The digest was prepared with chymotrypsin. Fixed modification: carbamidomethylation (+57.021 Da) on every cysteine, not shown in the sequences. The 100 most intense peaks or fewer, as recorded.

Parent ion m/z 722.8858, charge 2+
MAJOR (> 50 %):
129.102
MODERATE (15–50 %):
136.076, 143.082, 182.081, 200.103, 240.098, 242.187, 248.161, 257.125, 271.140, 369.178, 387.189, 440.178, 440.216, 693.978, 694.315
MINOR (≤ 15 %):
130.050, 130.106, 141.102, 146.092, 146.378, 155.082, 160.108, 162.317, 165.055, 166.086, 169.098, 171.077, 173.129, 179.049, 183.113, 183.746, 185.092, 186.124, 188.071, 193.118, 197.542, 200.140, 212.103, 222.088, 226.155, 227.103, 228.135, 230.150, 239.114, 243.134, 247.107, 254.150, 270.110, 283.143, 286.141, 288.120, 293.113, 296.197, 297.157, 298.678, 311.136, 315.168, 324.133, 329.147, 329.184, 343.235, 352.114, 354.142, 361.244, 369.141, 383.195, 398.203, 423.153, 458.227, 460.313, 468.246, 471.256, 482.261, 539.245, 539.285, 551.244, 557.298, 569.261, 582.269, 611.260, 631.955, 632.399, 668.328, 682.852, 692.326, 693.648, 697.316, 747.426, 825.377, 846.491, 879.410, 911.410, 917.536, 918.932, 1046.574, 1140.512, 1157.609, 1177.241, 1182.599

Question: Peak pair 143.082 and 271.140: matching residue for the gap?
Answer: The observed gap, 128.058, agrees with the residue mass of glutamine (Q), 128.059.

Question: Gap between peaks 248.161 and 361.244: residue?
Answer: Delta = 113.083; match: leucine or isoleucine (L/I) (residue mass 113.084).

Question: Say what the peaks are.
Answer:
248.161,y2+
361.244,y3+
460.313,y4+
632.399,y6+
747.426,y7+
846.491,y8+
917.536,y9+
1046.574,y10+
143.082,b2+
271.140,b3+
230.150,y2-H2O+
343.235,y3-H2O+
1157.609,y11-NH3+

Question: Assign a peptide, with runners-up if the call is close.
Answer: AAQQEAVDATVIKT
Confidence: 0.99
Competing matches: none found

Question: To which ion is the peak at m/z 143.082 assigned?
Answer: The identity of the m/z 143.082 peak is b2+: the first 2 residues (AA), charge 1+.

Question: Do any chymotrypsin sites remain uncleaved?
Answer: None were missed.

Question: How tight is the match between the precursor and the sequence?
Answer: Calc. m/z 722.8857, error +0.1 ppm.

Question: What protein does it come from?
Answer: Vacuolar H ATPase (vha-20, Q9XTY9), residues 133 to 146.